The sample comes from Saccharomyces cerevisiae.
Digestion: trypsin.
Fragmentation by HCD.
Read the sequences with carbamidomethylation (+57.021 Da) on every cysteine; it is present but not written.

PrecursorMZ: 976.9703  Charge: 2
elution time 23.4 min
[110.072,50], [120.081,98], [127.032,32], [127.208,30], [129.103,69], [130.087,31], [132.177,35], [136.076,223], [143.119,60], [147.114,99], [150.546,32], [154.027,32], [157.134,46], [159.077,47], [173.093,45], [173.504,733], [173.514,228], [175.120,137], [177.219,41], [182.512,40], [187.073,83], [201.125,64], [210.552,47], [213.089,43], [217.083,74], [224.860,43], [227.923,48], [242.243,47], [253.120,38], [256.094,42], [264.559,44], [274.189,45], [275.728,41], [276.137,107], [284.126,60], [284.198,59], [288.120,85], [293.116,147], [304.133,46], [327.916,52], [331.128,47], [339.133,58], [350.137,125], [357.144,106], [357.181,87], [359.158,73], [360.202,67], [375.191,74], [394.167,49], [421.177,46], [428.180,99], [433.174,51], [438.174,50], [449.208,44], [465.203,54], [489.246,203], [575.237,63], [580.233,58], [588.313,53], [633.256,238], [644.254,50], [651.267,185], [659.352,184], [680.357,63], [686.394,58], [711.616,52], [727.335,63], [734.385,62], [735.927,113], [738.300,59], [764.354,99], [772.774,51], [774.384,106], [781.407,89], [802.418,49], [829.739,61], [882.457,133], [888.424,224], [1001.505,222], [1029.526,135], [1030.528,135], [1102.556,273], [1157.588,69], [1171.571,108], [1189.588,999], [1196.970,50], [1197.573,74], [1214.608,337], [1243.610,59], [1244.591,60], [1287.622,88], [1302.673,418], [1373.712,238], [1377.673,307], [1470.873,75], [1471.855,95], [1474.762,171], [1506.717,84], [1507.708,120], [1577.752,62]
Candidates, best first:
  GEYETAISTLNDAVEQGR, 99%
Calculated monoisotopic mass: 1951.9123 Da | Cleavages seen: 15 of 17 | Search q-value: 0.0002 | Protein match: Heat shock protein STI1 (STI1, P15705) | Protein positions: 309-326 | Organism: Saccharomyces cerevisiae | Precursor neutral mass: 1951.926 Da | Order not shown by the fragments: G1-E2, Q16-G17
Fragment matches:
Imm-Y	136.076
a2	159.077
internal TA	173.093
y1	175.120
b2	187.073
internal IS	201.125
internal EY	293.116
b3	350.137
internal VEQ	357.181
y3	360.202
internal YET	394.167
internal YETA	465.203
y4	489.246
b5	580.233
y5	588.313
b6-H2O	633.256
b6	651.267
y6	659.352
b7	764.354
y7	774.384
y8	888.424
y9	1001.505
y10	1102.556
y11-H2O	1171.571
y11	1189.588
y12	1302.673
y13	1373.712
y14	1474.762